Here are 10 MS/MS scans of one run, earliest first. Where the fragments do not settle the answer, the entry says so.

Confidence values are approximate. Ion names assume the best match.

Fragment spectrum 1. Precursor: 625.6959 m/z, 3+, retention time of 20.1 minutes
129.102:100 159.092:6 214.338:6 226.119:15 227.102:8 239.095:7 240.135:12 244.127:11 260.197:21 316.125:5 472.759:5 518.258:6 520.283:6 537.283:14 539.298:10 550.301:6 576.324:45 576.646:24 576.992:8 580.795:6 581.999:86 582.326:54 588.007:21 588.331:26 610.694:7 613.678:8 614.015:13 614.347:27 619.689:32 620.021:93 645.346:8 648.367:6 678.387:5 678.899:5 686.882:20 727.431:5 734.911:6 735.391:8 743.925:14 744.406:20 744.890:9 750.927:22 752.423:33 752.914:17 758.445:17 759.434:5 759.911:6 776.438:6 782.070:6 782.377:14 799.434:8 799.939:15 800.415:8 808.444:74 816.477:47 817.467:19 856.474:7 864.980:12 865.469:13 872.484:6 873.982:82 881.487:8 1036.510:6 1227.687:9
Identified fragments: 620.021 precursor-17(3+); 873.982 y14(2+); 808.444 b13(2+); 816.477 y13(2+); 752.423 y12(2+); 619.689 precursor-18(3+); 614.347 b10(2+); 260.197 y2; 758.445 y6-18; 799.939 b13-17(2+); 226.119 b2-18; 743.925 b12(2+); 865.469 y14-17(2+); 864.980 y14-18(2+); 244.127 b2; 1227.687 b10; 799.434 b13-18(2+); 735.391 b12-17(2+); 227.102 b2-17; 648.367 y5; 734.911 b12-18(2+); 520.283 y4; 872.484 b14(2+); 550.301 b9(2+); 759.434 y6-17; 678.387 b11(2+)
Call: KDKTLLRDEKKMEKL
Match confidence: 99%
Monoisotopic mass: 1874.0659 Da | Backbone bonds with an ion: 9 of 14

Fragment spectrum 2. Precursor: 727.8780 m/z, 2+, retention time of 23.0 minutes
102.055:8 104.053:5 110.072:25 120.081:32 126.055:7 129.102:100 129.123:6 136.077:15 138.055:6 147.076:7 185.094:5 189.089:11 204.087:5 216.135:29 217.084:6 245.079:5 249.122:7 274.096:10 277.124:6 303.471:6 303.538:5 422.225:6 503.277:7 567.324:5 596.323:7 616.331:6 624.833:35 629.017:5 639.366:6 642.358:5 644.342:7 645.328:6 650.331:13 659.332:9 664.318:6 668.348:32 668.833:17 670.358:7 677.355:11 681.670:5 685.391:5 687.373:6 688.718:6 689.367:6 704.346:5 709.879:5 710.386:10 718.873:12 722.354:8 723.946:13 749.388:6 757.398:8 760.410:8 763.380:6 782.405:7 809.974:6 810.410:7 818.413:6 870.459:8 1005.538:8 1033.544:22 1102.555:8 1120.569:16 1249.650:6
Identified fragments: 624.833 b10(2+); 668.348 b11(2+); 1033.544 b8; 1120.569 b9; 136.077 immonium Y; 718.873 precursor-18(2+); 189.089 y2-18; 659.332 b11-18(2+); 757.398 b6; 1005.538 a8; 870.459 b7; 102.055 y1-18; 1102.555 b9-18; 670.358 y11(2+); 616.331 b10-17(2+); 422.225 y4; 217.084 a2; 642.358 b5; 245.079 b2
Call: DEKLRDLYSKST
Match confidence: 99%
Monoisotopic mass: 1453.7413 Da | Backbone bonds with an ion: 9 of 11

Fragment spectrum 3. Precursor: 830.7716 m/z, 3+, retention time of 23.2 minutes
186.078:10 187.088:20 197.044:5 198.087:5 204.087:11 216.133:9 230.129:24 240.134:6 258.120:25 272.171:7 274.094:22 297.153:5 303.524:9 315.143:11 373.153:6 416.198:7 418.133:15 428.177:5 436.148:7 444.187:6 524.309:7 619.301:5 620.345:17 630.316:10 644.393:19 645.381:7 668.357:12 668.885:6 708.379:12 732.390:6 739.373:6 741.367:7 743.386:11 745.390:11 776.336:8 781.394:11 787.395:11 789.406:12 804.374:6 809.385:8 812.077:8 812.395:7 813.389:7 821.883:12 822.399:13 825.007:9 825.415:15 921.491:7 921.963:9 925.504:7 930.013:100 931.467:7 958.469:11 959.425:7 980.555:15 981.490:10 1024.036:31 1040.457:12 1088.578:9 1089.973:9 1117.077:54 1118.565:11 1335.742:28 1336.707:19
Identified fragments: 930.013 y17(2+); 1117.077 y21(2+); 1335.742 y12; 258.120 b2; 230.129 a2; 644.393 y5; 980.555 y18(2+); 668.357 y12(2+); 315.143 b3; 1088.578 y20(2+); 925.504 y8; 272.171 y2; 444.187 b4
Call: AWGESTPLANKPGKQSGHPKFPR
Match confidence: 90%
Monoisotopic mass: 2489.2928 Da | Backbone bonds with an ion: 9 of 22

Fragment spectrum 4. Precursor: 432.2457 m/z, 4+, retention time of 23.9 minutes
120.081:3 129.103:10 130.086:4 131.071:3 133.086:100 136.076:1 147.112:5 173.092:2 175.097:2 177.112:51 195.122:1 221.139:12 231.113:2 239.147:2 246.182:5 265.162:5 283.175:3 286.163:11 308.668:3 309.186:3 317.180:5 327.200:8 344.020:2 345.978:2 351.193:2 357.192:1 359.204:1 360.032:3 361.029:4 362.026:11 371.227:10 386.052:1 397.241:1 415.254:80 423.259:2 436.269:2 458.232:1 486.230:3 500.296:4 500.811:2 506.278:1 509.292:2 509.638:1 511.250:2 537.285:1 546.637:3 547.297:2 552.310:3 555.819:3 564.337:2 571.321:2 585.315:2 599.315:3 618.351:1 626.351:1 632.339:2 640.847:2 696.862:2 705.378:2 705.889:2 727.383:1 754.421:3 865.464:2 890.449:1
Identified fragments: 129.103 y1-18; 246.182 y2; 147.112 y1; 130.086 y1-17; 500.296 y8(2+); 599.315 b5; 555.819 y9-17(2+); 486.230 b4; 552.310 y13(3+); 173.092 a2; 436.269 y7(2+); 571.321 a5; 564.337 y9(2+); 585.315 y5-17; 509.292 y12(3+); 357.192 b3; 458.232 a4; 727.383 b6
Call: AERELQQIRINEVK
Match confidence: 90%
Monoisotopic mass: 1724.9533 Da | Backbone bonds with an ion: 9 of 13

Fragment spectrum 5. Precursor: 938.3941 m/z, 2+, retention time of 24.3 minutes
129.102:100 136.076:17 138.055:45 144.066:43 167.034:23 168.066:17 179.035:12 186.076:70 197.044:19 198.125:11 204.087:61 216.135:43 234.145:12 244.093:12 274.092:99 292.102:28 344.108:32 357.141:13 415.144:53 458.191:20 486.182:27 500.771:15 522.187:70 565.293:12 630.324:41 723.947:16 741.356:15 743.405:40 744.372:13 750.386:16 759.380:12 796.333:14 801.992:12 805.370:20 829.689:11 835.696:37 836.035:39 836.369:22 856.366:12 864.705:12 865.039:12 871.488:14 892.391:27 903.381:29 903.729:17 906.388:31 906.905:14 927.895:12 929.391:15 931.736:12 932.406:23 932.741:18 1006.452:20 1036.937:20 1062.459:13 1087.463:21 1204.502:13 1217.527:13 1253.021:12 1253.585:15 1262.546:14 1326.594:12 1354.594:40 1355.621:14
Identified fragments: 522.187 y5; 415.144 b4; 1354.594 b12; 344.108 b3; 486.182 b5; 458.191 a5; 929.391 precursor-18(2+); 1262.546 y11; 1062.459 y9; 1217.527 b11
Call: (ac)-GEDAAQAEKFQHP(ox)GSDM
Match confidence: 80%
Runners-up: (ac)-GEDAAQAEKFQHPGSDM(ox) - 10%

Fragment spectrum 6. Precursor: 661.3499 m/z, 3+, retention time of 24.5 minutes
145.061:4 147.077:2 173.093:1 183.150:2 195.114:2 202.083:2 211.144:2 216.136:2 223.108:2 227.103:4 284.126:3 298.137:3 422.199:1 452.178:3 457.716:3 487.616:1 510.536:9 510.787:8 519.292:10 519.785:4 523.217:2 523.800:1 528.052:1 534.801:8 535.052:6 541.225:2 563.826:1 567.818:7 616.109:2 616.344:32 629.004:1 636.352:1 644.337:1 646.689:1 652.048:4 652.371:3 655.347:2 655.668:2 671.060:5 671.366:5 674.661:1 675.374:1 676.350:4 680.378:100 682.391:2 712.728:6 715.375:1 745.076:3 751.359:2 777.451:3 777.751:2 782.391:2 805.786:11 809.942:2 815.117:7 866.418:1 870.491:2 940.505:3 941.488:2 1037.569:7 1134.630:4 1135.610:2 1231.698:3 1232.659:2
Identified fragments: 616.344 y11(2+); 519.292 y9(2+); 567.818 y10(2+); 1037.569 y9; 1134.630 y10; 1231.698 y11; 452.178 b5-18; 284.126 int. GPE; 523.217 b6-18; 751.359 b8; 541.225 b6; 655.347 precursor-18(3+); 655.668 precursor-17(3+)
Call: EGGPEAPIPPPPQPREKVS
Match confidence: 90%
Monoisotopic mass: 1981.0269 Da | Backbone bonds with an ion: 4 of 18

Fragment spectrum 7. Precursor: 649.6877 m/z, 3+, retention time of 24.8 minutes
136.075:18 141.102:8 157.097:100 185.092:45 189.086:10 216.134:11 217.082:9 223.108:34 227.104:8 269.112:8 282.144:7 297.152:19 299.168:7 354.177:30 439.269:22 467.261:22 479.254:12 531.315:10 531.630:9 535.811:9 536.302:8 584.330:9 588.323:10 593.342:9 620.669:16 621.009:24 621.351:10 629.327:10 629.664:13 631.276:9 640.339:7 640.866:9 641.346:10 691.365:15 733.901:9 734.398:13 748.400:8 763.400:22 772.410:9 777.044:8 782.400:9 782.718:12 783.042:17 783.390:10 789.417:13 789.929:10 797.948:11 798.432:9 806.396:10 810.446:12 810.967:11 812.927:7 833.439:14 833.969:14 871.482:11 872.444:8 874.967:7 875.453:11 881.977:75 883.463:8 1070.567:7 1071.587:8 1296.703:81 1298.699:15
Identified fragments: 157.097 a2; 1296.703 y11; 881.977 y16(2+); 185.092 b2; 354.177 int. PAQG; 467.261 int. PAQGI; 136.075 immonium Y; 734.398 y13(2+) 13C; 789.417 y14-17(2+); 479.254 y4; 797.948 y14(2+); 871.482 y7; 588.323 b12(2+); 535.811 y9(2+); 772.410 y6; 733.901 y13(2+); 227.104 int. PE; 269.112 y2; 748.400 b8; 282.144 b3; 874.967 b17-17(2+); 299.168 int. QGI; 640.339 y11-17(2+)
Call: SPPAQGIPEAKVRHPLSY
Match confidence: 99%
Monoisotopic mass: 1946.0374 Da | Backbone bonds with an ion: 11 of 17

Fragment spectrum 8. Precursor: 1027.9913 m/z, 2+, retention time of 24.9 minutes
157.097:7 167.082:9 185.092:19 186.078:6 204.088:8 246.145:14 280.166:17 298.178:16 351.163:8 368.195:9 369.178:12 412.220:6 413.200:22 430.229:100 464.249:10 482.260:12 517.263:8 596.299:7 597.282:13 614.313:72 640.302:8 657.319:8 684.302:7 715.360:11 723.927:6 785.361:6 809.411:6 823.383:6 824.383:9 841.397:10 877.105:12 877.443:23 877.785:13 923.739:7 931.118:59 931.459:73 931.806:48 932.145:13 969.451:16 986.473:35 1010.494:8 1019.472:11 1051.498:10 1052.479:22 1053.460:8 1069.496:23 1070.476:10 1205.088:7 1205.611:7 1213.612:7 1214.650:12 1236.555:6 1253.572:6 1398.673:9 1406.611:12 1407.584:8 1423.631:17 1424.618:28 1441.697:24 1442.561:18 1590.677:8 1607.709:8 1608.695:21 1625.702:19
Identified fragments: 430.229 y4; 614.313 y6; 986.473 y10; 1424.618 b14-17; 1069.496 b10; 1052.479 b10-17; 413.200 y4-17; 1608.695 b16-17; 185.092 int. PS; 1423.631 b14-18; 280.166 int. PSL-18; 969.451 y10-17; 298.178 int. PSL; 246.145 y2; 597.282 y6-17; 369.178 b3-17; 482.260 int. PSPSL; 715.360 y7; 1019.472 precursor-17(2+); 1051.498 b10-18; 841.397 b8; 824.383 b8-17; 1398.673 y14; 167.082 int. PS-18; 368.195 b3-18; 1607.709 b16-18; 517.263 y5; 657.319 b6; 640.302 b6-17; 157.097 int. PS-28; 596.299 y6-18; 412.220 y4-18; 823.383 b8-18; 785.361 y8-17; 1236.555 b12-17; 1253.572 b12
Call: QEKPSSPSPMPSSTPSPSLN
Match confidence: 90%
Monoisotopic mass: 2053.9626 Da | Backbone bonds with an ion: 9 of 19

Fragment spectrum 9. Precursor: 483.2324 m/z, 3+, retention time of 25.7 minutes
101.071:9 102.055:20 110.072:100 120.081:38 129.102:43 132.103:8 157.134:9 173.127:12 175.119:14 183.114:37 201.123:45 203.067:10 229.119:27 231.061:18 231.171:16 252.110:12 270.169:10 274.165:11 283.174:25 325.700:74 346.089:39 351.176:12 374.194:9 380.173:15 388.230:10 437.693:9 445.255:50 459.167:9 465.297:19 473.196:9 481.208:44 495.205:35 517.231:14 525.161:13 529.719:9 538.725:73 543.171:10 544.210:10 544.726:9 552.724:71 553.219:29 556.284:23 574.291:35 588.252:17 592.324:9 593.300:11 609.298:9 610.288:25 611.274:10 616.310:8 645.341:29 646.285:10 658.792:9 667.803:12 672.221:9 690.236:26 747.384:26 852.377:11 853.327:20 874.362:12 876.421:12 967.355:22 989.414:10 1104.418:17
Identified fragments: 110.072 immonium H; 201.123 a2; 346.089 int. DDD; 229.119 b2; 747.384 y7; 610.288 y11(2+); 102.055 immonium E; 231.171 y2; 667.803 y12(2+); 252.110 int. GGH; 351.176 int. GGHV; 876.421 y8; 593.300 y6-17; 459.167 b4; 374.194 y7(2+); 101.071 immonium Q; 658.792 b12(2+); 132.103 y1
Call: LDDDLEHQGGHVL
Match confidence: 99%
Monoisotopic mass: 1446.6739 Da | Backbone bonds with an ion: 7 of 12

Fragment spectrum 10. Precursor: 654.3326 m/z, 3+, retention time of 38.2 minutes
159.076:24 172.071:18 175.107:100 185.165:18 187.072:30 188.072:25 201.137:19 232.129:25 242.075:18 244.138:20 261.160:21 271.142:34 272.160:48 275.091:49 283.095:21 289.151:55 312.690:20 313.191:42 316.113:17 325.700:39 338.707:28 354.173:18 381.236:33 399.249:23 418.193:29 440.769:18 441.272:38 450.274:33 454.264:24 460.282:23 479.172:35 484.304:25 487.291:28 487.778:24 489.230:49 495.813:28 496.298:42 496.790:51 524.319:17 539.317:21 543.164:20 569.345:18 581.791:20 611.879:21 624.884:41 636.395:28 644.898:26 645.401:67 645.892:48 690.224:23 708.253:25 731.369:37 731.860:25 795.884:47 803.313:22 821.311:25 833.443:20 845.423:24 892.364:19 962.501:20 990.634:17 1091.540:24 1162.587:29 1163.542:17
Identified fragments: 272.160 b3; 795.884 y15(2+); 731.369 y14(2+); 1162.587 y11; 1091.540 y10; 159.076 b2; 845.423 y16(2+); 244.138 y2-18; 833.443 y8; 962.501 y9; 581.791 y11(2+)
Call: SALVEGEIAEEAAEKATSR
Match confidence: 90%
Monoisotopic mass: 1959.9749 Da | Backbone bonds with an ion: 8 of 18
Another precursor seems to contribute: DSGEGDFLAEGGGV (2+, m/z 655.28): 175.107 y2; 232.129 y3; 289.151 y4; 418.193 y5; 489.230 y6; 708.253 b7

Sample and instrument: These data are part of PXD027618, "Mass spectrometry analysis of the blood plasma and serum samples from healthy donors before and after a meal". Organism of origin: Homo sapiens. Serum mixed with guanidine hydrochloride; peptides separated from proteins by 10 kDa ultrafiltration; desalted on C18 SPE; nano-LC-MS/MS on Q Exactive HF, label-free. Enzyme: none (no digestion step). Instrument = Q Exactive HF.